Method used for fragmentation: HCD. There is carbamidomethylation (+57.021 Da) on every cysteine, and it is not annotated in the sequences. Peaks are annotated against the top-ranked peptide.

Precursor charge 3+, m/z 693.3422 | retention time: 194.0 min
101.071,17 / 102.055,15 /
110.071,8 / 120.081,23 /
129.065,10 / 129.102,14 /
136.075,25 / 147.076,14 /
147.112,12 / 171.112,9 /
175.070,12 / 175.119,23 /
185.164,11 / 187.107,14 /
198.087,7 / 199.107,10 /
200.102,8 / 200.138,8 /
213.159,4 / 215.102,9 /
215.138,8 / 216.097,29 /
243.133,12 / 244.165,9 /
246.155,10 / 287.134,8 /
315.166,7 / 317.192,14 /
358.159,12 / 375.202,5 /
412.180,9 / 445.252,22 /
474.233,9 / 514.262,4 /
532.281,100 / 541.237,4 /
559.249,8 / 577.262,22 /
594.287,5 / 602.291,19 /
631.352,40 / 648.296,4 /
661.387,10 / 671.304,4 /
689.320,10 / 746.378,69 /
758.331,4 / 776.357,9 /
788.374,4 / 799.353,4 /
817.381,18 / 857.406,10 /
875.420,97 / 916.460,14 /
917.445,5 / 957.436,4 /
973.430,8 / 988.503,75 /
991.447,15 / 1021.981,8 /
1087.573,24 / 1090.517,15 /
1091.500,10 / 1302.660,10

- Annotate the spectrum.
  m/z 175.119: y1
m/z 246.155: y2
m/z 317.192: y3
m/z 445.252: y4
m/z 532.281: y5
m/z 631.352: y6
m/z 746.378: y7
m/z 875.420: y8
m/z 988.503: y9
m/z 1087.573: y10
m/z 1302.660: y12
m/z 175.070: b2
m/z 577.262: b6
m/z 648.296: b7
m/z 776.357: b8
m/z 991.447: b10
m/z 1090.517: b11
m/z 857.406: y8-H2O
m/z 412.180: b5-H2O
m/z 559.249: b6-H2O
m/z 973.430: b10-H2O
m/z 147.076: a2
m/z 171.112: int. PT-CO
m/z 185.164: int. VL-CO
m/z 187.107: int. VS
m/z 198.087: int. QS-H2O
m/z 199.107: int. PT
m/z 200.102: int. AQ
m/z 213.159: int. VL
m/z 215.102: int. DV
m/z 215.138: int. LE-CO
m/z 216.097: int. QS
m/z 243.133: int. LE
m/z 287.134: int. AQS
m/z 315.166: int. SQV
m/z 358.159: int. LED
m/z 474.233: int. PTGFA
m/z 602.291: int. PTGFAQ
m/z 101.071: Imm-Q
m/z 102.055: Imm-E
m/z 120.081: Imm-F

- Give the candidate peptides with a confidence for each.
  SSPTGFAQSQVLEDVSQAAR [confident]

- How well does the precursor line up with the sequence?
  Error -1.4 ppm vs. calculated m/z 693.3431.

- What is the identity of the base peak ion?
  Peak at m/z 532.281, assigned y5: the last 5 residues (SQAAR), charge 1+.

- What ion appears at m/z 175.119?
  The signal at m/z 175.119 is annotated y1: the last residue (R), charge 1+.

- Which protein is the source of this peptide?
  Synemin (SYNM, O15061), residues 1106 to 1125.